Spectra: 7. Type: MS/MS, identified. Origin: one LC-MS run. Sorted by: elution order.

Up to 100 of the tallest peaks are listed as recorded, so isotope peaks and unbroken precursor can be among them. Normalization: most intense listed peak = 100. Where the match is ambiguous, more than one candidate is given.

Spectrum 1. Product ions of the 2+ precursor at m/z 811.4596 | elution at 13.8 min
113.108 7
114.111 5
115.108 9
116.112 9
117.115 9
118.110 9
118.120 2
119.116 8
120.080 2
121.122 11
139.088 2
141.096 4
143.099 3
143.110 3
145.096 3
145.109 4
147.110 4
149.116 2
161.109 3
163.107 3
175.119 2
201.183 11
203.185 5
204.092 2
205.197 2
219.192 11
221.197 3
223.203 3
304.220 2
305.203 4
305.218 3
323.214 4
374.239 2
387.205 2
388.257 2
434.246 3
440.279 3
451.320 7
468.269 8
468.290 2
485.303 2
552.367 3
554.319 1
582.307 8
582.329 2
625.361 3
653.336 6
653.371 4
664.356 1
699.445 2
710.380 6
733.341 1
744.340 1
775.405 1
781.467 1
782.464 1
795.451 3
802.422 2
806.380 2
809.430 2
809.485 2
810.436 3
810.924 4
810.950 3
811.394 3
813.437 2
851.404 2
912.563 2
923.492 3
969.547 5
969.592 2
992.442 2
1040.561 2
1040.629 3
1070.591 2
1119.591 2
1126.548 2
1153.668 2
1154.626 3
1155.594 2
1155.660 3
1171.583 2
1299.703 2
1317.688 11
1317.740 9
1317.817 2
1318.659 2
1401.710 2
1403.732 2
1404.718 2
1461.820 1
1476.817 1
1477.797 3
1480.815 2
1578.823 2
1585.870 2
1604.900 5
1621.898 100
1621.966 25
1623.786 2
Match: (+304.21)-YNAGVNFTK(+304.21) [0.90]
Share of listed intensity explained: 26%
Cleavages seen: 8 of 8
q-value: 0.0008
Marked peaks: 451.320 = y1; 552.367 = y2; 699.445 = y3; 912.563 = y5; 1154.626 = y8; 468.269 = b1; 582.329 = b2; 653.371 = b3; 710.380 = b4; 809.430 = b5; 923.492 = b6; 1171.583 = b8; 795.451 = y4-H2O; 440.279 = a1; 554.319 = a2; 625.361 = a3; 113.108 = reporter ion; 114.111 = reporter ion; 115.108 = reporter ion; 116.112 = reporter ion; 117.115 = reporter ion; 118.110 = reporter ion; 118.120 = reporter ion; 119.116 = reporter ion; 121.122 = reporter ion

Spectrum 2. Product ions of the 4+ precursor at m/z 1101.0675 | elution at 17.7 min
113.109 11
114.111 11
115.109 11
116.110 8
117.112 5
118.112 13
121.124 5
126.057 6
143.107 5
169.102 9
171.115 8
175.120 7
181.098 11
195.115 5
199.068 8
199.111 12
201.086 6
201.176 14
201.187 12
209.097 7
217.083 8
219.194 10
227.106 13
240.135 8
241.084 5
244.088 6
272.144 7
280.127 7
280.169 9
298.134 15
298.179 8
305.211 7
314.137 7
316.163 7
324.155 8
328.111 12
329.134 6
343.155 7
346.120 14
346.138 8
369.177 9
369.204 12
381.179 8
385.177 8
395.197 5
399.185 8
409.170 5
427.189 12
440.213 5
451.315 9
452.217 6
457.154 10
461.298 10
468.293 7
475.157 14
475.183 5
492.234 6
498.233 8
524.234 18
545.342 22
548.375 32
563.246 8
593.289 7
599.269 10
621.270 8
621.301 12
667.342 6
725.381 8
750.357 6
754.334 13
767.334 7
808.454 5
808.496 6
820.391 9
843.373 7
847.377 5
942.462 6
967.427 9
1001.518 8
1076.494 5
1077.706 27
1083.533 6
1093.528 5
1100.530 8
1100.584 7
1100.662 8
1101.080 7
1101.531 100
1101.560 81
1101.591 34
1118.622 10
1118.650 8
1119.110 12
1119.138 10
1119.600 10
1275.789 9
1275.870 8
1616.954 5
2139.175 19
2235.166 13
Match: (+42.01)-SSEEPTVAVEQPAAEPEATAEPPPEAEPENPTPK(+304.21)PK(+304.21) [0.90]
Share of listed intensity explained: 28%
Cleavages seen: 10 of 35
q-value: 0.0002
Marked peaks: 451.315 = y1; 548.375 = y2; 1077.706 = y4; 808.496 = y9^2+; 2139.175 = y14; 1118.622 = y15^2+; 217.083 = b2; 346.120 = b3; 475.157 = b4; 843.373 = b8; 199.068 = b2-H2O; 328.111 = b3-H2O; 457.154 = b4-H2O; 754.334 = b7-H2O; 240.135 = PAA internal; 324.155 = EPP internal; 369.177 = PAAE internal; 399.185 = PEAT internal; 524.234 = PPEAE internal; 305.211 = intact tag; 113.109 = reporter ion; 114.111 = reporter ion; 115.109 = reporter ion; 116.110 = reporter ion; 117.112 = reporter ion; 118.112 = reporter ion

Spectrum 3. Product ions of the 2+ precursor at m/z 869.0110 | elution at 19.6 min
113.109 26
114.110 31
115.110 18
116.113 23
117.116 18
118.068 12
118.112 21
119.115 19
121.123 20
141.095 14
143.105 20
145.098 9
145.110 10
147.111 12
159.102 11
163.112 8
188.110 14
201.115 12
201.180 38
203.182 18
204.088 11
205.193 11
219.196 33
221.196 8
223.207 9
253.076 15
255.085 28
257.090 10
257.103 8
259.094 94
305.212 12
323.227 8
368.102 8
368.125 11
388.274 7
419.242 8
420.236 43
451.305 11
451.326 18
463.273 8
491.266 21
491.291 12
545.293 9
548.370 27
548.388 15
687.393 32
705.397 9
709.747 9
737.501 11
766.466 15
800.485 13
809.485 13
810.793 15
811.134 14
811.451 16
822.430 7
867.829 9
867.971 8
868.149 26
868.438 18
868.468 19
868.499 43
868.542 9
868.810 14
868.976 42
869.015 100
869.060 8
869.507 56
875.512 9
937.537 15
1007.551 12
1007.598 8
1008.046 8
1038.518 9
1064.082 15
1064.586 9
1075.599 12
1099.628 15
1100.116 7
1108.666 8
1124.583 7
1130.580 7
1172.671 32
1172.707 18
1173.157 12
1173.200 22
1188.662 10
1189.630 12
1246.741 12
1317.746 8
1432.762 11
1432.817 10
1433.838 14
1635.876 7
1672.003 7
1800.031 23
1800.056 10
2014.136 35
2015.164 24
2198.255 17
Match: (+304.21)-DAPVIGAFNPK(+304.21) [0.99]
Share of listed intensity explained: 24%
Cleavages seen: 8 of 10
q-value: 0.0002
From protein: Ribonuclease (Ahy_B08g089080, A0A444XWM2)
Marked peaks: 451.326 = y1; 548.370 = y2; 809.485 = y4; 937.537 = y6; 1246.741 = y9; 420.236 = b1; 491.266 = b2; 687.393 = b4; 800.485 = b5; 1075.599 = b8; 1189.630 = b9; 463.273 = a2; 305.212 = intact tag; 113.109 = reporter ion; 114.110 = reporter ion; 115.110 = reporter ion; 116.113 = reporter ion; 117.116 = reporter ion; 118.112 = reporter ion; 119.115 = reporter ion; 121.123 = reporter ion

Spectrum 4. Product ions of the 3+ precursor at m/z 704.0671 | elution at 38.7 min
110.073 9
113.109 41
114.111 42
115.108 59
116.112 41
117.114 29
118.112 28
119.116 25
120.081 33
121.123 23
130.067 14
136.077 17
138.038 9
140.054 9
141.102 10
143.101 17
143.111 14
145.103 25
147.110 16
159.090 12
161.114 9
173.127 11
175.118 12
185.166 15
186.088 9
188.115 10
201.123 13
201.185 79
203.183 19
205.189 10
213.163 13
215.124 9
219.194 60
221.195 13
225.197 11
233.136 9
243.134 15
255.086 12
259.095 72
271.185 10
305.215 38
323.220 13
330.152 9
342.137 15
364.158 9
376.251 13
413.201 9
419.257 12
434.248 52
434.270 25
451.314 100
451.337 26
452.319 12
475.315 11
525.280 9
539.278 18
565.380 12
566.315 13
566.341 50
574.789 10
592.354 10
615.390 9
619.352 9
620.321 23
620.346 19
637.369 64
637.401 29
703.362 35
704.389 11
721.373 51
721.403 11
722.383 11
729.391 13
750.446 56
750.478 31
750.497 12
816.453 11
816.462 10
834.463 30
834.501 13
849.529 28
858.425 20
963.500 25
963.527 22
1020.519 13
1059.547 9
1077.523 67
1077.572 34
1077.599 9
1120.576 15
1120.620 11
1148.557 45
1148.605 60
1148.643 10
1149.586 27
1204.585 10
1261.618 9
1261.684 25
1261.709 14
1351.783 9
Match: (+304.21)-EWTLEGGALVLADK(+304.21) [0.99]
Share of listed intensity explained: 40%
Cleavages seen: 13 of 13
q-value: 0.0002
Marked peaks: 451.314 = y1; 566.341 = y2; 637.369 = y3; 750.478 = y4; 849.529 = y5; 434.248 = b1; 620.346 = b2; 721.373 = b3; 834.463 = b4; 963.500 = b5; 1020.519 = b6; 1077.572 = b7; 1148.605 = b8; 1261.684 = b9; 816.453 = b4-H2O; 1059.547 = b7-H2O; 186.088 = GGA internal; 159.090 = Imm-W; 113.109 = reporter ion; 114.111 = reporter ion; 115.108 = reporter ion; 116.112 = reporter ion; 117.114 = reporter ion; 118.112 = reporter ion; 119.116 = reporter ion; 452.319 = y1 M+1; 722.383 = b3 M+1

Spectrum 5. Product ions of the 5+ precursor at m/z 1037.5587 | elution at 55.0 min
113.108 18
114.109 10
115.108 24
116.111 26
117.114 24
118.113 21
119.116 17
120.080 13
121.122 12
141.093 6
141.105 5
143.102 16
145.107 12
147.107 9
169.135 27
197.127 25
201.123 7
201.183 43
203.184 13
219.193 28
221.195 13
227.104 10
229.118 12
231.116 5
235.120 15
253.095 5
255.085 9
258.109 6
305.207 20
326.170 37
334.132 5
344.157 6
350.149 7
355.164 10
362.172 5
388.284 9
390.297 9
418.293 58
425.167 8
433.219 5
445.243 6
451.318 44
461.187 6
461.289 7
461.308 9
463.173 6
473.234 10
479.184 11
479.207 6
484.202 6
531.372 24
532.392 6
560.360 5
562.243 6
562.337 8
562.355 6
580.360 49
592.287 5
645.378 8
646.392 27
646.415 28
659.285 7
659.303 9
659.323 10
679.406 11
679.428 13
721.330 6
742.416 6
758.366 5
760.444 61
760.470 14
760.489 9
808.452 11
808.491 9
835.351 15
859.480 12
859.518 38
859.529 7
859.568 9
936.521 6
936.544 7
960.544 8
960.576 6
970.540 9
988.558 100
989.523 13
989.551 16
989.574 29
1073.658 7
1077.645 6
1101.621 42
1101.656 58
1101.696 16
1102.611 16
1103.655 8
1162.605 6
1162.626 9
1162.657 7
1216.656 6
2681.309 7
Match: (+304.21)-ILDNVELPVEFADVLVK(+304.21)PDETIEPHDELENPEQEVEK(+304.21) [0.90]
Share of listed intensity explained: 47%
Cleavages seen: 13 of 36
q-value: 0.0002
Marked peaks: 451.318 = y1; 580.360 = y2; 679.428 = y3; 936.521 = y5; 1162.626 = y7; 2681.309 = y20; 418.293 = b1; 531.372 = b2; 646.415 = b3; 760.444 = b4; 859.518 = b5; 988.558 = b6; 1101.656 = b7; 562.355 = y2-H2O; 970.540 = b6-H2O; 390.297 = a1; 326.170 = PVE internal; 484.202 = PEQE internal; 659.303 = PVEFAD internal; 113.108 = reporter ion; 114.109 = reporter ion; 115.108 = reporter ion; 116.111 = reporter ion; 117.114 = reporter ion; 118.113 = reporter ion; 119.116 = reporter ion; 121.122 = reporter ion

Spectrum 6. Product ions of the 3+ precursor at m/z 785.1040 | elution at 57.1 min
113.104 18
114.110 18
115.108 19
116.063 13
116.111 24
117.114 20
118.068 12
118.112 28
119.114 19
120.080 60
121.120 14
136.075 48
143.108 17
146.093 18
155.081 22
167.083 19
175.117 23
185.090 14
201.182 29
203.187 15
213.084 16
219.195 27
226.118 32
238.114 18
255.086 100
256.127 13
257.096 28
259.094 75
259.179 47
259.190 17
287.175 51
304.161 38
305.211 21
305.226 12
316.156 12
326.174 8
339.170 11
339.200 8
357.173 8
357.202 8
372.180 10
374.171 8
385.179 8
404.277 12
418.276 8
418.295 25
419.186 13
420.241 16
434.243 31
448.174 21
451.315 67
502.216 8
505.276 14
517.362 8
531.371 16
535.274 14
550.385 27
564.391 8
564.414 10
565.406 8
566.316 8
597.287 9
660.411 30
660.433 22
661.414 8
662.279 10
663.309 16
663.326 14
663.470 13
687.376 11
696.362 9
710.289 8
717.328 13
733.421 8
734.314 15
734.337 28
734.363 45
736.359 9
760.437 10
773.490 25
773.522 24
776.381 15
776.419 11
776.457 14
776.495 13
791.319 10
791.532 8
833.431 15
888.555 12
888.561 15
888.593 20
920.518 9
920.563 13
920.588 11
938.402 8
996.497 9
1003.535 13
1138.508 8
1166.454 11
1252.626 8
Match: (+304.21)-LLEIFLEDEGNPDIK(+304.21) [0.90]
Share of listed intensity explained: 19%
Cleavages seen: 8 of 14
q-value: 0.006
Marked peaks: 451.315 = y1; 564.414 = y2; 776.495 = y4; 418.295 = b1; 531.371 = b2; 660.433 = b3; 773.522 = b4; 920.588 = b5; 113.104 = reporter ion; 114.110 = reporter ion; 115.108 = reporter ion; 116.111 = reporter ion; 117.114 = reporter ion; 118.112 = reporter ion; 119.114 = reporter ion; 121.120 = reporter ion

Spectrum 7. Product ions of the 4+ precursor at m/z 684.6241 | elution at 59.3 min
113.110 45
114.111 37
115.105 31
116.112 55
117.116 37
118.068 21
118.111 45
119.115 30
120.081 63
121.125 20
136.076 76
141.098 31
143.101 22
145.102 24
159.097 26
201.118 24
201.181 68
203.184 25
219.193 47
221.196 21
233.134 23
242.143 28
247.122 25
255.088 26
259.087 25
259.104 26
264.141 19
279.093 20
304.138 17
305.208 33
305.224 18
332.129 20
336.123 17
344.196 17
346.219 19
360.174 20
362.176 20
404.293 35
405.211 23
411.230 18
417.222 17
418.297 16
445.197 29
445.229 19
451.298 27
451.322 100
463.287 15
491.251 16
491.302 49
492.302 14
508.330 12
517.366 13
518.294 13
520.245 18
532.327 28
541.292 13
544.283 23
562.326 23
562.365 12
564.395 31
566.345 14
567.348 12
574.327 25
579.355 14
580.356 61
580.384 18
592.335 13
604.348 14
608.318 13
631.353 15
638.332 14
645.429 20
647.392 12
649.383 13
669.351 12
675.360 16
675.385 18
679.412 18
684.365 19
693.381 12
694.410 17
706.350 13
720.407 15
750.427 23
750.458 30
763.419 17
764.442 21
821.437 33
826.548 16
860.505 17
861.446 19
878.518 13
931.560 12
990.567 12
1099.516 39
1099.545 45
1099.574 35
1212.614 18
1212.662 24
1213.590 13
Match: (+304.21)-WTTAGYDLIQYLQQGIEK(+304.21) [0.99]
Share of listed intensity explained: 28%
Cleavages seen: 8 of 17
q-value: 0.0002
Marked peaks: 580.356 = y2; 750.458 = y4; 878.518 = y5; 592.335 = b2; 693.381 = b3; 821.437 = b5; 1099.516 = b7; 1212.614 = b8; 860.505 = y5-H2O; 574.327 = b2-H2O; 405.211 = IQY internal; 518.294 = LIQY internal; 136.076 = Imm-Y; 305.208 = intact tag; 113.110 = reporter ion; 114.111 = reporter ion; 115.105 = reporter ion; 116.112 = reporter ion; 117.116 = reporter ion; 118.111 = reporter ion; 119.115 = reporter ion

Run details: The material is from Arachis hypogaea. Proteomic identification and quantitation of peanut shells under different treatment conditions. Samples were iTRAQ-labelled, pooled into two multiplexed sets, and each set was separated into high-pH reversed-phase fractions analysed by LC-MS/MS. Conditions of this sample: run type: fraction series; material: shell; extract: high-pH reversed-phase peptide fraction; itraq channels: mixed treatment conditions. Digestion protease: trypsin. The instrument used was TripleTOF 5600.